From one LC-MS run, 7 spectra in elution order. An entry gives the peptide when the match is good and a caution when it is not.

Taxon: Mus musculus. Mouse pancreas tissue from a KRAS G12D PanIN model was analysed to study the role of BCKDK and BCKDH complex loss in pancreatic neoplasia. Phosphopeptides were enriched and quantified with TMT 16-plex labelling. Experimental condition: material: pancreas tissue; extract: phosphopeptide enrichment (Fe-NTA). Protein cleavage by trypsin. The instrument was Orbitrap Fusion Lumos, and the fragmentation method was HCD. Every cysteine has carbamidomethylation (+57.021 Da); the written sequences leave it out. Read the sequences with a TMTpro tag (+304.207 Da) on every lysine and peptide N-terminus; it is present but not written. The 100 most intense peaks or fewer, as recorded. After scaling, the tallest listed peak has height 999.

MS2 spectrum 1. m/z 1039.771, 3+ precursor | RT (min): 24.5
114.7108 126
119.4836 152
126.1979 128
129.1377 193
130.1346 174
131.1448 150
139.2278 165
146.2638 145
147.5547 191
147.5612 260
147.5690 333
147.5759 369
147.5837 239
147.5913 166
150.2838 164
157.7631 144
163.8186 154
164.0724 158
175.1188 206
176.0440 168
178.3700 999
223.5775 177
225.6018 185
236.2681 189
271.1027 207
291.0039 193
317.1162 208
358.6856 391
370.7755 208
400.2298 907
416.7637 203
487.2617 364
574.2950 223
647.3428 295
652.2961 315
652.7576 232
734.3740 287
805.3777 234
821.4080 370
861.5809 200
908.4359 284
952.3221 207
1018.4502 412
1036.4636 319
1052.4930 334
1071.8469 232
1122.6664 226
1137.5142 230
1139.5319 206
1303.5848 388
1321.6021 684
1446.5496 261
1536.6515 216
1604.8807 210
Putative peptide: GGGGNSSSSGSGSGSGSGS(+79.97)PSTGSSGSSSSPGAR via the M+1 peak [35%]; or GGGGNSSSSGSGSGSGSGSPS(+79.97)TGSSGSSSSPGAR via the M+1 peak [20%]; or GGGGNSSSSGSGS(+79.97)GSGSGSPSTGSSGSSSSPGAR via the M+1 peak [10%]; or GGGGNSSSSGSGSGS(+79.97)GSGSPSTGSSGSSSSPGAR via the M+1 peak [10%]; or anything else [25%]
Positional isomers that this scan does not fully resolve.
Peak assignments (first sequence): y1 +R (175.12), y4 +PGA (400.23), y5 +S (487.26), y6 +S (574.30), y9 +GSS (805.38), y12 +GSS (1036.46), y13 +T (1137.51), y15 +PS (1321.60), b5 (647.34), b6 +S (734.37), b7 +S (821.41), b8 +S (908.44), b10 +SG (1052.49), b11 +S (1139.53), y12-18 (1018.45), y15-18 (1303.58), y15-18^2 (652.30), reporter ion (129.14), reporter ion (130.13), reporter ion (131.14)

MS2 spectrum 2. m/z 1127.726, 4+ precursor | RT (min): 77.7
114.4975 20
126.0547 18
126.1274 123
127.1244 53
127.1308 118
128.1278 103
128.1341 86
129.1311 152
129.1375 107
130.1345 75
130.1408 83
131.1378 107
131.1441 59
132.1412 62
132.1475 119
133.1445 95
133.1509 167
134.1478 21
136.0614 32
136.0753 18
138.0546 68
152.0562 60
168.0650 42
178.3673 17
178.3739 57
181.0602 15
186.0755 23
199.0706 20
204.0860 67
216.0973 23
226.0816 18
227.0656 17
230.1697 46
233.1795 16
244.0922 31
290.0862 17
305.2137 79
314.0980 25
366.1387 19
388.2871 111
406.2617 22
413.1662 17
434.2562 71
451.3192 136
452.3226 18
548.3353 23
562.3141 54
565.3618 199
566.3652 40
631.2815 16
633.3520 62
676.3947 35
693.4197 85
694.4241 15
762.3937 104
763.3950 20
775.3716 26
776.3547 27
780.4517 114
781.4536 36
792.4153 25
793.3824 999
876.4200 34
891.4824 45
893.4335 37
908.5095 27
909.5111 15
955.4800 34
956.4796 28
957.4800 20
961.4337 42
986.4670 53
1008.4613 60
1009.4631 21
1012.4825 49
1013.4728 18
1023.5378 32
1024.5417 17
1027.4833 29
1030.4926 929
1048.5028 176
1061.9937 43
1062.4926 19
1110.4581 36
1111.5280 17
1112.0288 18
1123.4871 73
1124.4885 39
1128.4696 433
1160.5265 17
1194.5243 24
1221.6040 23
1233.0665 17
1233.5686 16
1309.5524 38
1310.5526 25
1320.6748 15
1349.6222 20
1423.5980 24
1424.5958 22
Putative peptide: EQAEMDDADNS(+79.97)EKS(+79.97)VNEENGEVS(+79.97)EDQSQNK [95%]
Peak assignments: y1 +K (451.32), y2 +N (565.36), y3 +Q (693.42), y4 +S (780.45), y5 +Q (908.51), y6 +D (1023.54), b1 +E (434.26), b2 +Q (562.31), b3 +A (633.35), b4 +E (762.39), b5 +M (893.43), b6 +D (1008.46), b7 +D (1123.49), b8 +A (1194.52), b9 +D (1309.55), b10 +N (1423.60), y2-17 (548.34), y3-17 (676.39), y5-17 (891.48), y8-98 (1221.60), y9-98 (1320.67), b13-98^2 (1027.48), b15-98^2 (1160.53), a1 (406.26), intact tag (305.21), reporter ion (126.13), reporter ion (127.12), reporter ion (127.13), reporter ion (128.13), reporter ion (128.13), reporter ion (129.13), reporter ion (129.14), reporter ion (130.13), reporter ion (130.14), reporter ion (131.14), reporter ion (131.14), reporter ion (132.14), reporter ion (132.15), reporter ion (133.14), reporter ion (133.15), reporter ion (134.15), y1 iso1 (452.32), y2 iso1 (566.37), y3 iso1 (694.42), b4 iso1 (763.40), y4 iso1 (781.45), y5 iso1 (909.51), b6 iso1 (1009.46), y6 iso1 (1024.54), b7 iso1 (1124.49), b9 iso1 (1310.55), b10 iso1 (1424.60)

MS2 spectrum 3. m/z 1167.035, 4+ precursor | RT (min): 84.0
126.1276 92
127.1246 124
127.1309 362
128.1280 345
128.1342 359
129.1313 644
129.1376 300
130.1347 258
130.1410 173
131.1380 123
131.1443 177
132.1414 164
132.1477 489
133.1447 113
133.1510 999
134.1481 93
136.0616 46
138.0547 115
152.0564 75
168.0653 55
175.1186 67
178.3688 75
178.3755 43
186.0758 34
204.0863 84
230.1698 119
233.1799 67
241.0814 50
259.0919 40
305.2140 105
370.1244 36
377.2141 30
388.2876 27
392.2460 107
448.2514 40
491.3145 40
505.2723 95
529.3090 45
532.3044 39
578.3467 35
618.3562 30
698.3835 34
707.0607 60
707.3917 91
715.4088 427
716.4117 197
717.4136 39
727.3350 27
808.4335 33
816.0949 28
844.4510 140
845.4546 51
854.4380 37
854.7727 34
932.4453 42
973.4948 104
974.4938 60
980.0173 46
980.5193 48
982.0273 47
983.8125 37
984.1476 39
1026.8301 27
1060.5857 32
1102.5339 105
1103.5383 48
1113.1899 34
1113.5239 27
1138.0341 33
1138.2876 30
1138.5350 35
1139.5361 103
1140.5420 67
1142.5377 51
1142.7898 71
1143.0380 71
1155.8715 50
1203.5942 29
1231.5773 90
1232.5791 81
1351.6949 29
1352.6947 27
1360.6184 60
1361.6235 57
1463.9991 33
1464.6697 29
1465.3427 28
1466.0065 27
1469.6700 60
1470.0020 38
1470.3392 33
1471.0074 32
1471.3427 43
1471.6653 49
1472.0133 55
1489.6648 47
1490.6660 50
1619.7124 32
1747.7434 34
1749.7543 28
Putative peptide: SVSETSEDKKDEES(+79.97)DEEEEEEEEEEPLGATTR via the M+1 peak [90%]; or SVSETS(+79.97)EDKKDEESDEEEEEEEEEEPLGATTR via the M+1 peak [10%]
Positional isomers that this scan does not fully resolve.
Peak assignments (first sequence): y1 +R (175.12), y3 +TT (377.21), y4 +A (448.25), y5 +G (505.27), y6 +L (618.36), y7 +P (715.41), y8 +E (844.45), y9 +E (973.49), y10 +E (1102.53), y11 +E (1231.58), y12 +E (1360.62), y13 +E (1489.66), y15 +EE (1747.74), b1 +S (392.25), b2 +V (491.31), b3 +S (578.35), b4 +E (707.39), b5 +T (808.43), b8 +SED (1139.54), b11^3 +KKD (707.06), y7-17 (698.38), int. EE-18 (241.08), int. EE (259.09), intact tag (305.21), reporter ion (126.13), reporter ion (127.12), reporter ion (127.13), reporter ion (128.13), reporter ion (128.13), reporter ion (129.13), reporter ion (129.14), reporter ion (130.13), reporter ion (130.14), reporter ion (131.14), reporter ion (131.14), reporter ion (132.14), reporter ion (132.15), reporter ion (133.14), reporter ion (133.15), reporter ion (134.15), y7 iso1 (716.41), y7 iso2 (717.41), y8 iso1 (845.45), y9 iso1 (974.49), y10 iso1 (1103.54), b8 iso1 (1140.54), y11 iso1 (1232.58), y12 iso1 (1361.62), y13 iso1 (1490.67)

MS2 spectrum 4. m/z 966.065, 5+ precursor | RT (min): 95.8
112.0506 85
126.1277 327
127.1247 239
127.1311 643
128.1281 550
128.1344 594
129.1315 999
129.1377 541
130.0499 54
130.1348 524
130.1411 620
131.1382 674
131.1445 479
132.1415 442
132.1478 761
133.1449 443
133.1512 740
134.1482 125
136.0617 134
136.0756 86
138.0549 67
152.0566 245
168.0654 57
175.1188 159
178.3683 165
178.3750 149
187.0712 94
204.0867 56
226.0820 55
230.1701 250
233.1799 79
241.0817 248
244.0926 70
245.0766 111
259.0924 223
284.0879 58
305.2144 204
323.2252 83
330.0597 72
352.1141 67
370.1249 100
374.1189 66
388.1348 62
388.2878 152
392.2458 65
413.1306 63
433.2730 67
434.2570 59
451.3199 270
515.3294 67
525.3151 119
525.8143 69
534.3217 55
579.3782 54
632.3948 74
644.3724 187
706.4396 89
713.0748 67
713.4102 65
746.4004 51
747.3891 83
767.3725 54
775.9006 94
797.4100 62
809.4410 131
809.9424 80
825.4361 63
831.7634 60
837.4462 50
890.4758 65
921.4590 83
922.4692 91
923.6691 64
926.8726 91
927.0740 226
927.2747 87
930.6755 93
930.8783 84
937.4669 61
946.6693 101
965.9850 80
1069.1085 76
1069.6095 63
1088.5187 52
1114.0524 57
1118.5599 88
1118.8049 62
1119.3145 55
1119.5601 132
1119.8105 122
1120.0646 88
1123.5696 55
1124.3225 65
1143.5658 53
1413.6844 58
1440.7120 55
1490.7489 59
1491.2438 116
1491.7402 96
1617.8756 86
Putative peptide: QKS(+79.97)DAEEDGVTGS(+79.97)QDEEDSKPKAEEDEILNR via the M+1 peak [65%]; or QKS(+79.97)DAEEDGVT(+79.97)GSQDEEDSKPKAEEDEILNR via the M+1 peak [30%]
Positional isomers that this scan does not fully resolve.
Peak assignments (first sequence): y1 +R (175.12), y4 +ILN (515.33), y5 +E (644.37), y9 (1088.52), y11 +PK (1617.88), y11^2 (809.44), y13^2 +SK (1069.11), y13^3 (713.07), y16^3 +EED (837.45), b1 +Q (433.27), y21-98^2 (1490.75), b4-98^2 (525.32), b8-98^2 (747.39), b9-98^2 (775.90), b10-98^2 (825.44), intact tag (305.21), reporter ion (126.13), reporter ion (127.12), reporter ion (127.13), reporter ion (128.13), reporter ion (128.13), reporter ion (129.13), reporter ion (129.14), reporter ion (130.13), reporter ion (130.14), reporter ion (131.14), reporter ion (131.14), reporter ion (132.14), reporter ion (132.15), reporter ion (133.14), reporter ion (133.15), reporter ion (134.15), b4-98^2 iso1 (525.81), y13^3 iso1 (713.41), y11^2 iso1 (809.94), y13^2 iso1 (1069.61), y21-98^2 iso1 (1491.24), y21-98^2 iso2 (1491.74)

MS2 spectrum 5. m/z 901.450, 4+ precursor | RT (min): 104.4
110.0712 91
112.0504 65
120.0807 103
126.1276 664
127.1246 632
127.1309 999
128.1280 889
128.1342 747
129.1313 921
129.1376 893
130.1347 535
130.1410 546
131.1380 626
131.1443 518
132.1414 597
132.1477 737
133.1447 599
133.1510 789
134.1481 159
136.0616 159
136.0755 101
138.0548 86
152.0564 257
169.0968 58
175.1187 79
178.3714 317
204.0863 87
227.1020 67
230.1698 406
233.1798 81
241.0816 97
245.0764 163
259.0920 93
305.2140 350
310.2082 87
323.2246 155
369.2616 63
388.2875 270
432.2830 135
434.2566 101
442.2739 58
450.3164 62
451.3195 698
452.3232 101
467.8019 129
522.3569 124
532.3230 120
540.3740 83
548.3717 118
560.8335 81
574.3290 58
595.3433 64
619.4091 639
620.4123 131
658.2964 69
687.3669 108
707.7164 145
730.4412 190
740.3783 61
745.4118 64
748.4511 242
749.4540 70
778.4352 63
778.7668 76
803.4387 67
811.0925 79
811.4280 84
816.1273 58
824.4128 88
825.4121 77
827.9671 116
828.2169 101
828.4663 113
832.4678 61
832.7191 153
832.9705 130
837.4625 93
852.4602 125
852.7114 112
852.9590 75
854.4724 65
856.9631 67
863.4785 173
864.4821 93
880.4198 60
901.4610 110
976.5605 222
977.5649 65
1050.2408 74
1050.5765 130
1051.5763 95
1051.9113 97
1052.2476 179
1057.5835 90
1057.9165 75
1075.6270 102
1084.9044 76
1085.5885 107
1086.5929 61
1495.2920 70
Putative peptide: KGS(+79.97)AEGS(+79.97)S(+79.97)DEEGKLVIDEPAK [98%]
Peak assignments: y1 +K (451.32), y2 +A (522.36), y3 +P (619.41), y3^2 (310.21), y4 +E (748.45), y5 +D (863.48), y6 +I (976.56), y7 +V (1075.63), b1^2 +K (369.26), y4-18 (730.44), b3-98^2 (432.28), b4-98^2 (467.80), b5-98^2 (532.32), b6-98^2 (560.83), intact tag (305.21), reporter ion (126.13), reporter ion (127.12), reporter ion (127.13), reporter ion (128.13), reporter ion (128.13), reporter ion (129.13), reporter ion (129.14), reporter ion (130.13), reporter ion (130.14), reporter ion (131.14), reporter ion (131.14), reporter ion (132.14), reporter ion (132.15), reporter ion (133.14), reporter ion (133.15), reporter ion (134.15), y1 iso1 (452.32), y3 iso1 (620.41), y4 iso1 (749.45), y5 iso1 (864.48), y6 iso1 (977.56)

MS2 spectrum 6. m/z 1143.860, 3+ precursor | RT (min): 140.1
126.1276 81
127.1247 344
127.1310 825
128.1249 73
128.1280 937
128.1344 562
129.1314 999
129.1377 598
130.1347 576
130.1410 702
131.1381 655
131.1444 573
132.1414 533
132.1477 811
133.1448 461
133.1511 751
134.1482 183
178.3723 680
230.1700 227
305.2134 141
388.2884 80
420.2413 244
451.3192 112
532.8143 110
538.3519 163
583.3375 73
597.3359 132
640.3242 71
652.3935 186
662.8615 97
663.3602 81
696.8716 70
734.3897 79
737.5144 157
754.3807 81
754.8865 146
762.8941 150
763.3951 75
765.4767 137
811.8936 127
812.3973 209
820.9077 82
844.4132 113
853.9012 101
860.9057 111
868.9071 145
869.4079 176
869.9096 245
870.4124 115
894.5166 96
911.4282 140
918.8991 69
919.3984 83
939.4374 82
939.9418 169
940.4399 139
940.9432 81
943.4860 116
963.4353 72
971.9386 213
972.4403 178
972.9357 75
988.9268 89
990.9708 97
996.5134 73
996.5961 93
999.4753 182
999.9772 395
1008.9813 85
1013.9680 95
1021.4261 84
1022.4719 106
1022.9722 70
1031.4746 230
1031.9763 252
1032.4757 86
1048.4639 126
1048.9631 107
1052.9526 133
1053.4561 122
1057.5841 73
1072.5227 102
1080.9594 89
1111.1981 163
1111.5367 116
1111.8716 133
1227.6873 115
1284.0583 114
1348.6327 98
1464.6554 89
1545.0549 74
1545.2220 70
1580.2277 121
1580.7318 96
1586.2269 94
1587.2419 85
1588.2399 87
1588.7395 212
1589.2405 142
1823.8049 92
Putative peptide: N(+0.98)GY(+79.97)GFVEFEDSRDADDAVYELNSK [90%]
Peak assignments: y1 +K (451.32), y2 +S (538.35), y3 +N (652.39), y4 +L (765.48), y5 +E (894.52), y6 +Y (1057.58), y8 +AV (1227.69), b1 +N(+0.98) (420.24), y9-18^2 (662.86), parent-98^3 (1111.20), intact tag (305.21), reporter ion (126.13), reporter ion (127.12), reporter ion (127.13), reporter ion (128.12), reporter ion (128.13), reporter ion (128.13), reporter ion (129.13), reporter ion (129.14), reporter ion (130.13), reporter ion (130.14), reporter ion (131.14), reporter ion (131.14), reporter ion (132.14), reporter ion (132.15), reporter ion (133.14), reporter ion (133.15), reporter ion (134.15), y9-18^2 iso1 (663.36), parent-98^3 iso1 (1111.54), parent-98^3 iso2 (1111.87)

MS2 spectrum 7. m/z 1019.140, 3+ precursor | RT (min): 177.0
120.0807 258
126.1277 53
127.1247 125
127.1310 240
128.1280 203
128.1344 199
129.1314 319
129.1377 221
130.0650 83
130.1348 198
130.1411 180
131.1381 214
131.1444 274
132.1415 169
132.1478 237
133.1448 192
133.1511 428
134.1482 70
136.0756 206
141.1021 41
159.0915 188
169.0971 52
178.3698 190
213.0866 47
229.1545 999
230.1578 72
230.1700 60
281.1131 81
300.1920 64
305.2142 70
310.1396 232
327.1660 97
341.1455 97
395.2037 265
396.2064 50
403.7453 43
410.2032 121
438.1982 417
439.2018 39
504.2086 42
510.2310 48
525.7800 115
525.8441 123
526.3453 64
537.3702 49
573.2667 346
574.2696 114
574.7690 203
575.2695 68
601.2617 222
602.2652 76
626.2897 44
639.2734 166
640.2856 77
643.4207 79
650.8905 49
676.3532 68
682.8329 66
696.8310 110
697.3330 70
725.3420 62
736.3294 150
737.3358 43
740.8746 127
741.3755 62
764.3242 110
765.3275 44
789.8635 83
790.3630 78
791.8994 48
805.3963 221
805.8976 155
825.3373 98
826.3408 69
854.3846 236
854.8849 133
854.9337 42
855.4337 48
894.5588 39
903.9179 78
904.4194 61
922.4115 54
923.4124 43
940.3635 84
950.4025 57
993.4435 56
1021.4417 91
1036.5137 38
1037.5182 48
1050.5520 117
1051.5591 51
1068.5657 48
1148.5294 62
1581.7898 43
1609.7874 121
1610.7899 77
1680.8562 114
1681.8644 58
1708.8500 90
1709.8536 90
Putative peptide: LRS(+79.97)YEDMIGEEVPPDQYYWAPL [99%]
Peak assignments: y2 +PL (229.15), y3 +A (300.19), b6 (1148.53), b6^2 (574.77), b7^2 +M (640.29), b8^2 +I (696.83), b9^2 +G (725.34), b10^2 +E (789.86), b11^2 +E (854.38), b12^2 +V (903.92), b3-98 (643.42), b4-98^2 (403.75), b6-98 (1050.55), b6-98^2 (525.78), b9-98^2 (676.35), b10-98^2 (740.87), b11-98 (1609.79), b11-98^2 (805.40), b12-98 (1708.85), b12-98^2 (854.93), int. AP-28 (141.10), int. AP (169.10), int. PD (213.09), int. PPD (310.14), int. PDQ (341.15), int. PPDQ (438.20), int. PDQY (504.21), int. PPDQY (601.26), int. PPDQYY (764.32), immonium Y (136.08), immonium W (159.09), intact tag (305.21), reporter ion (126.13), reporter ion (127.12), reporter ion (127.13), reporter ion (128.13), reporter ion (128.13), reporter ion (129.13), reporter ion (129.14), reporter ion (130.13), reporter ion (130.14), reporter ion (131.14), reporter ion (131.14), reporter ion (132.14), reporter ion (132.15), reporter ion (133.14), reporter ion (133.15), reporter ion (134.15), y2 iso1 (230.16), int. PPDQ iso1 (439.20), b6^2 iso1 (575.27), int. PPDQY iso1 (602.27), b8^2 iso1 (697.33), b10-98^2 iso1 (741.38), int. PPDQYY iso1 (765.33), b10^2 iso1 (790.36), b11-98^2 iso1 (805.90), b11^2 iso1 (854.88), b12-98^2 iso1 (855.43), b12^2 iso1 (904.42), b6-98 iso1 (1051.56), b11-98 iso1 (1610.79), b12-98 iso1 (1709.85)